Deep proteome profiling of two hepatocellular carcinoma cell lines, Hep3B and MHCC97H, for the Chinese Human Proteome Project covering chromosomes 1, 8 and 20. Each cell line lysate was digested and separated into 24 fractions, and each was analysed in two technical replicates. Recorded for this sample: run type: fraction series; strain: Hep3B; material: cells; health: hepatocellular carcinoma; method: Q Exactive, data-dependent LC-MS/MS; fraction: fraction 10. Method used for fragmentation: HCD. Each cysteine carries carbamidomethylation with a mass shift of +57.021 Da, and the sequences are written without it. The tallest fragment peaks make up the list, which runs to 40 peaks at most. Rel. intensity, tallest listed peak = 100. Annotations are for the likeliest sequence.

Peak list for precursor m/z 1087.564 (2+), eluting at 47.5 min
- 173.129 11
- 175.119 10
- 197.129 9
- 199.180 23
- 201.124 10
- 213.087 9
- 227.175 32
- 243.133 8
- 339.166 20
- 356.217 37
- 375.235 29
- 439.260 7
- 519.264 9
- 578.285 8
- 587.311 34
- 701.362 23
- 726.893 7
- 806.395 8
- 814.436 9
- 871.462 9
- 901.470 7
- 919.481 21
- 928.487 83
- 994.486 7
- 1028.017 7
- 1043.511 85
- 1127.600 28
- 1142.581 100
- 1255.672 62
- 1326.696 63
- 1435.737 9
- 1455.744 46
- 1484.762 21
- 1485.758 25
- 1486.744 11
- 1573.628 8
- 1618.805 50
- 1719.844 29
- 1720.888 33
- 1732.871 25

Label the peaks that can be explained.
y1 175.119 | y3 375.235 | y5 587.311 | y6 701.362 | y7 814.436 | y8 871.462 | y9 928.487 | y10 1043.511 | y11 1142.581 | y12 1255.672 | y13 1326.696 | y14 1455.744 | y15 1618.805 | y16 1719.844 | b2 227.175 | b3 356.217 | b8 919.481 | b8-H2O 901.470 | a2 199.180 | int VT-CO 173.129 | int VT 201.124 | int PD 213.087 | int LE 243.133

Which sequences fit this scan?
LLEVTYEAIVDGGINPDSLR - 0.90

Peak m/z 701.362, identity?
m/z 701.362 is y6: the last 6 residues (NPDSLR), charge 1+.

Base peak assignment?
The identity of the m/z 1142.581 peak is y11: the last 11 residues (VDGGINPDSLR), charge 1+.

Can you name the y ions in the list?
y1, y3, y5, y6, y7, y8, y9, y10, y11, y12, y13, y14, y15 and y16.